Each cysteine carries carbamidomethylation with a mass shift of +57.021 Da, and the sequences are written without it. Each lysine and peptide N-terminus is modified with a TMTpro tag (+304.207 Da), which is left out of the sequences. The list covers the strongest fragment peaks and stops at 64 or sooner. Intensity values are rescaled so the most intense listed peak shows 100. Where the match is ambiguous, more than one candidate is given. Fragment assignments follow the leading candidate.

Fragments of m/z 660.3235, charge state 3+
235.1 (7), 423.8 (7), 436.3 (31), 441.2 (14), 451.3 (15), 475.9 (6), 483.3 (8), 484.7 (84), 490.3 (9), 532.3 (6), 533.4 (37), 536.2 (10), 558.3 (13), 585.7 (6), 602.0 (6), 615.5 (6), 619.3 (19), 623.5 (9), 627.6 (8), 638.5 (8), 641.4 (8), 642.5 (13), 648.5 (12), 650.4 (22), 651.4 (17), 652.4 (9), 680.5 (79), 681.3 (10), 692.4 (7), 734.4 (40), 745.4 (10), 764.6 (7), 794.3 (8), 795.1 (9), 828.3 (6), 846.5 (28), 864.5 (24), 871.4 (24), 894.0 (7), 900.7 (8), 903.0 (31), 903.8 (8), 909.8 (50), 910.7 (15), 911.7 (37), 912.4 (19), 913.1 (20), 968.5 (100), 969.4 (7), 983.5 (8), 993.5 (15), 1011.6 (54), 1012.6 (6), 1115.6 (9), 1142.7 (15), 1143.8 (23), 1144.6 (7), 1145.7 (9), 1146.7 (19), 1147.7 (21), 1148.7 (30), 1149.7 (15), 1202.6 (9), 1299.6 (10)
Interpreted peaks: y4 = 490.3, y5 +E = 619.3, y6 +D = 734.4, y7 +H = 871.4, y7(2+) = 436.3, y8 +P = 968.5, y8(2+) = 484.7, y9 +F = 1115.6, y9(2+) = 558.3, y10 +S = 1202.6, y10(2+) = 602.0, y11 +P = 1299.6, y11(2+) = 650.4, y12(3+) +F = 483.3, b3 +GGN = 533.4, b4 +F = 680.5, b6 +PS = 864.5, b7 +F = 1011.6, b9(2+) +PH = 623.5, b11(2+) +DE = 745.4, b12(2+) +V = 795.1, b14(2+) +TD = 903.0, y8-18(2+) = 475.9, y11-18(2+) = 641.4, b6-18 = 846.5, b7-18 = 993.5, b14-18(2+) = 894.0, b4 iso1 = 681.3, y8 iso1 = 969.4, b7 iso1 = 1012.6
Interpretation: GGNFPSFPHDEVTDR
Confidence: secure, 99%
Monoisotopic mass: 1977.9505 Da
Share of listed intensity explained: 60%
Protein match: Zinc finger transcription factor Trps1 (TRPS1, Q9UHF7)
Organism: Homo sapiens
Observed mass: 1977.949 Da

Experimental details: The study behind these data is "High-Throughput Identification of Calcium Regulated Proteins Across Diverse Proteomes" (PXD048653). Sample species: Homo sapiens. The sample: strain: HEK293T; material: cell lysate, soluble fraction after heating; treatment: thermal gradient 42-62 °C (PISA); fraction: 2. Proteolysis was carried out with trypsin. Instrument = Orbitrap Eclipse; fragmentation = CID. MS2 resolution: low (0.5 m/z tolerance).